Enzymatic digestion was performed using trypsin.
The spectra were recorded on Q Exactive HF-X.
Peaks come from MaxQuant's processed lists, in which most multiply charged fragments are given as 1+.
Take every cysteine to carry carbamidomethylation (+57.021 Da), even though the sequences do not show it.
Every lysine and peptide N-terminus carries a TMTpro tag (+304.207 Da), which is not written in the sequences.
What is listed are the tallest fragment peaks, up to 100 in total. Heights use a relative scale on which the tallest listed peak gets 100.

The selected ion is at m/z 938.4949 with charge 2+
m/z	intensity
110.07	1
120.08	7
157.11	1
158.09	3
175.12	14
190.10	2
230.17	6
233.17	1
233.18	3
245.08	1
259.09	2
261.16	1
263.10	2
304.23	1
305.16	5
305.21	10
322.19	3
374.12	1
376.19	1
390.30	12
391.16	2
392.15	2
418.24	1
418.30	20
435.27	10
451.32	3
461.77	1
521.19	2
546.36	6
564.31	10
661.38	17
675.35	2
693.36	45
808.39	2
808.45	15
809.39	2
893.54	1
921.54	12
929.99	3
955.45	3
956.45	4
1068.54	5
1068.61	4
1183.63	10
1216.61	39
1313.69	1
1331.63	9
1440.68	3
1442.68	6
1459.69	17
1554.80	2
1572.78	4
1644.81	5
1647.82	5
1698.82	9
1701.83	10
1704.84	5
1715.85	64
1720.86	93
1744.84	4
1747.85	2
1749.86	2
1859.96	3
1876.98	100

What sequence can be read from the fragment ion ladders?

The precursor has m/z 938.4949 and charge 2+, which gives a neutral mass of 1874.975 Da.

y series read C-terminus first; origin at water plus a proton (19.018):
y1 175.12: +156.10 = R
y2 322.19: +147.07 = F
y3 435.27: +113.08 = L/I
y4 564.31: +129.04 = E
y5 693.36: +129.05 = E
y6 808.39: +115.03 = D
y7 955.45: +147.06 = F
y8 1068.54: +113.09 = L/I
From: last y ion; to: whole peptide (MH+); difference: 807.44 = an unread stretch

b ladder as read from the N-terminus, with a proton (1.007) as the base:
b1 418.30: +417.29 = L/I with the terminal +304.21
b2 546.36: +128.06 = Q
b3 661.38: +115.02 = D
b4 808.45: +147.07 = F
b5 921.54: +113.09 = L/I
b6 1068.61: +147.07 = F
b7 1183.63: +115.02 = D
b? 1554.80: +371.17 = an unread stretch
Final b -> MH+ less water: 303.17 = tentatively F + R, order unknown

Matched to IQDFIFDEELFR, 1874.974 Da calc. Note that the steps do not separate L from I.

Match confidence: near certain
Assignments: y5 = 693.36; b1 = 418.30; b3 = 661.38; b4 = 808.45; y1 = 175.12; b5 = 921.54; a1 = 390.30; y4 = 564.31; whole tag = 305.21; y3 = 435.27; b7 = 1183.63; F immonium = 120.08; b2 = 546.36; y2-NH3 = 305.16; y8 = 1068.54; y7 isotope = 956.45; b6 = 1068.61; y11-H2O = 1440.68; y7 = 955.45; y2 = 322.19; y1-NH3 = 158.09; y5-H2O = 675.35; b10 = 1554.80; int FDE = 392.15; int FDEE = 521.19; y6 = 808.39; int QDF = 391.16; int DFI = 376.19; y3-NH3 = 418.24; a5 = 893.54; int DEE = 374.12; y1-H2O = 157.11